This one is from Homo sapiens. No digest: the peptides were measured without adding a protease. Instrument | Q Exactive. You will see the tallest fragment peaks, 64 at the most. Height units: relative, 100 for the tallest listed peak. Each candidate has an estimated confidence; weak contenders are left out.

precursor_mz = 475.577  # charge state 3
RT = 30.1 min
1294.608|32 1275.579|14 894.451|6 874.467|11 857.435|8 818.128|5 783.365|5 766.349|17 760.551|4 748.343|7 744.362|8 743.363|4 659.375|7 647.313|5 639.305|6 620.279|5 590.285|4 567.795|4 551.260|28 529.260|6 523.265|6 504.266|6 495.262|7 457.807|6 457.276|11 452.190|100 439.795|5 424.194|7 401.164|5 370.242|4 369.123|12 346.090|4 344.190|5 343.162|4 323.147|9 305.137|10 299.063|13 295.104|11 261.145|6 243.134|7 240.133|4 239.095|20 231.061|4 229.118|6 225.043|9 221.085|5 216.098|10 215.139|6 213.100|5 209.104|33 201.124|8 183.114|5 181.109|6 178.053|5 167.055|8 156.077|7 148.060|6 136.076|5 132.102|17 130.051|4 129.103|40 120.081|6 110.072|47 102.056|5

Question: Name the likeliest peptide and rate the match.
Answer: HANEVSQKIGDNL (0.99)

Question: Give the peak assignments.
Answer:
- 132.102: y1 +L
- 659.375: y6
- 874.467: y8 +SQ
- 209.104: b2 +HA
- 323.147: b3 +N
- 452.190: b4 +E
- 551.260: b5 +V
- 766.349: b7 +SQ
- 894.451: b8 +K
- 504.266: b9^2 +I
- 590.285: b11^2 +GD
- 647.313: b12^2 +N
- 229.118: y2-NH3
- 343.162: y3-H2O
- 401.164: y4-NH3
- 857.435: y8-NH3
- 305.137: b3-H2O
- 620.279: b6-H2O
- 748.343: b7-H2O
- 495.262: b9-H2O^2
- 181.109: a2
- 424.194: a4
- 523.265: a5
- 216.098: SQ internal
- 457.276: SQKI internal
- 102.056: immonium E
- 110.072: immonium H

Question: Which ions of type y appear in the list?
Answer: y1, y6 and y8.

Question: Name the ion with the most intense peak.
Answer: You are looking at b4 at m/z 452.190, which corresponds to the first 4 residues (HANE), charge 1+.

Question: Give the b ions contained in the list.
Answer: b2, b3, b4, b5, b7, b8, b9, b11 and b12.